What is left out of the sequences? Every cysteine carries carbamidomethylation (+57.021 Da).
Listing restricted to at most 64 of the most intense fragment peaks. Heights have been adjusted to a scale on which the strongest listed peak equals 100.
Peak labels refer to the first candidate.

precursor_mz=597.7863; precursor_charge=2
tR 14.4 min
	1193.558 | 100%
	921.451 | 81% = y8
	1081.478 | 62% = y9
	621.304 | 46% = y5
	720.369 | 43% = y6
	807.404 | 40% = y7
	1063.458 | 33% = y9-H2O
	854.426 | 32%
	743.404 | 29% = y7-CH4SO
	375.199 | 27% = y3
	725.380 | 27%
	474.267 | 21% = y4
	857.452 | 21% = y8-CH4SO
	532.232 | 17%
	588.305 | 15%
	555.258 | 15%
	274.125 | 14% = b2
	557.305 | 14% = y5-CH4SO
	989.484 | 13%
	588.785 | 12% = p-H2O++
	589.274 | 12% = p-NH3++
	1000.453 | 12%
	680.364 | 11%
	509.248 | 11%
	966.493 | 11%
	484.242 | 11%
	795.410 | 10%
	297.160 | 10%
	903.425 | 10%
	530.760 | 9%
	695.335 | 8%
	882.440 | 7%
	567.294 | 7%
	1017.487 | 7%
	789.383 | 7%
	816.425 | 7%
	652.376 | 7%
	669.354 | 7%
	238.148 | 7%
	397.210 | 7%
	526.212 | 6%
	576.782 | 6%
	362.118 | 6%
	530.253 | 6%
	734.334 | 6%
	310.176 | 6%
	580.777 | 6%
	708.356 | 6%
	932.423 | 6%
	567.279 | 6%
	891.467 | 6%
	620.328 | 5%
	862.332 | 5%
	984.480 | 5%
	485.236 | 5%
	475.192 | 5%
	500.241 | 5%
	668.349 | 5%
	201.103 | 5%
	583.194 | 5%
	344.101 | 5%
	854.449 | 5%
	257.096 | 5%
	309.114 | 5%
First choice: ICNSVM[Oxidation]VAER, high, 99%
Mods: oxidation on M6
Chemical formula: C47H83N15O17S2
Theoretical neutral mass: 1193.5533 Da
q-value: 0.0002

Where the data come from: Digested with trypsin. Instrument of acquisition: timsTOF Pro.